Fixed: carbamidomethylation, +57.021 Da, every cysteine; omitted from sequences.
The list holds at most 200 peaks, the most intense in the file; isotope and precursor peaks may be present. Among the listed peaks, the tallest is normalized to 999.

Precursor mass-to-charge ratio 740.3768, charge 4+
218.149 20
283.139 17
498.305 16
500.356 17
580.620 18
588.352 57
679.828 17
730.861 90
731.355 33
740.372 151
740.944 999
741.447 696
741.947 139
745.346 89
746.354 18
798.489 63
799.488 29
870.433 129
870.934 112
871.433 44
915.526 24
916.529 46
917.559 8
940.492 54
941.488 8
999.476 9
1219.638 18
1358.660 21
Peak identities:
218.149  y2
283.139  internal PNA
580.620  y16+++
588.352  b6
679.828  y12++
745.346  y6
746.354  y6 iso1
798.489  b8
799.488  b8 iso1
870.433  y16++
870.934  y16++ iso1
871.433  y16++ iso2
999.476  y18++
1219.638  b11
1358.660  y12
Best match: FKLAGAPLYEEPNAVAIEKGDPEWDAK (very likely, 90%)
Precursor error: -1.0 ppm; Explained intensity: 23%; Bond coverage: 7 of 26; Taxon: Pseudomonas putida; Observed mass: 2957.478 Da; Order not shown by the fragments: F1-A6, P7-L8, P12-V15, A16-D21, P22-D25, A26-K27

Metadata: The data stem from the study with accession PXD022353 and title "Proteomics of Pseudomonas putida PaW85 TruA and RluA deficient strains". Organism of origin: Pseudomonas putida KT2440. The sample: strain: PaW85 (KT2440 isogenic); material: whole cells; genotype: wild type; medium: M9 glucose + casamino acids; time: mid-log phase. Digestion protease: trypsin. Spectra were acquired on LTQ Orbitrap XL.